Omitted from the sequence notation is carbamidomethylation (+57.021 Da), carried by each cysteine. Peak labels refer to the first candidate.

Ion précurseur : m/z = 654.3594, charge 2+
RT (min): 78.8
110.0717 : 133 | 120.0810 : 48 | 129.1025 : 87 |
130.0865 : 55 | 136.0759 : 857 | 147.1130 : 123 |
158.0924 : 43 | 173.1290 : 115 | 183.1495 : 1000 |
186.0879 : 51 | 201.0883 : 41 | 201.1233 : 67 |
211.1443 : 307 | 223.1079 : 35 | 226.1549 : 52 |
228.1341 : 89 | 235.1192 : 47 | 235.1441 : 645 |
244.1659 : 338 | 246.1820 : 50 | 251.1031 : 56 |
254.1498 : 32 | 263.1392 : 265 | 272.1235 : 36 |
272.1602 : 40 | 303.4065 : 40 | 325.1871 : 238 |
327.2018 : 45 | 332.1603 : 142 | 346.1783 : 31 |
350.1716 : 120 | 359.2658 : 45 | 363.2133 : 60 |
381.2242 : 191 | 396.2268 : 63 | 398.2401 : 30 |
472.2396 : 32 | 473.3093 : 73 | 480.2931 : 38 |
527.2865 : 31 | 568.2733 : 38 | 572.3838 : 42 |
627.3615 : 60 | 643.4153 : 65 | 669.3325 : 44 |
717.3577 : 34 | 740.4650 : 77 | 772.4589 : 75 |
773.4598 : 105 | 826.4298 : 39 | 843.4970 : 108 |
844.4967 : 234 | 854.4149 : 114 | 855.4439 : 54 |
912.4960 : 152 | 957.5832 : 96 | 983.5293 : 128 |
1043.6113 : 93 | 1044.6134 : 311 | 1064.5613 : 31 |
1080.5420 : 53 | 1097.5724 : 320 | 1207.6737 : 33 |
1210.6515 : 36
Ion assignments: 147.1130 = y1 +K; 244.1659 = y2 +P; 381.2242 = y3 +H; 480.2931 = y4 +V; 627.3615 = y5 +F; 912.4960 = y8 +GDL; 983.5293 = y9 +A; 1097.5724 = y10 +N; 1210.6515 = y11 +I; 211.1443 = b2 +PI; 325.1871 = b3 +N; 396.2268 = b4 +A; 568.2733 = b6 +GD; 1064.5613 = b10; 129.1025 = y1-18; 130.0865 = y1-17; 226.1549 = y2-18; 363.2133 = y3-18; 1080.5420 = y10-17; 183.1495 = a2; 158.0924 = internal NA-28; 186.0879 = internal NA; 228.1341 = internal IN; 235.1192 = internal HP; 110.0717 = H immonium; 120.0810 = F immonium
Top candidate: PINAGDLFVHPK, probability 99%
Elemental formula: C61H94N16O16
Cleavages seen: 10 of 11
Source protein: Chymotrypsin-like elastase family member 3B (Cela3b, Q9CQ52)
Location: 100-111
Species: Mus musculus
Order not fixed by the main ion series: G5-D6

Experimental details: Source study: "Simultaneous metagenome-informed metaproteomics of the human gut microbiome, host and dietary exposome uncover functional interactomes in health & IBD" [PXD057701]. Species listed for the study: Homo sapiens and Mus musculus. Metagenome-informed metaproteomics of stool and mucosa was used to profile host, dietary and microbial proteins together in mice and humans under colonization, diet changes, antibiotic perturbation and inflammation. These runs are mouse stool samples taken at different days of an antibiotic (ampicillin) perturbation. The proteins underwent trypsin digestion. Fragmentation = HCD.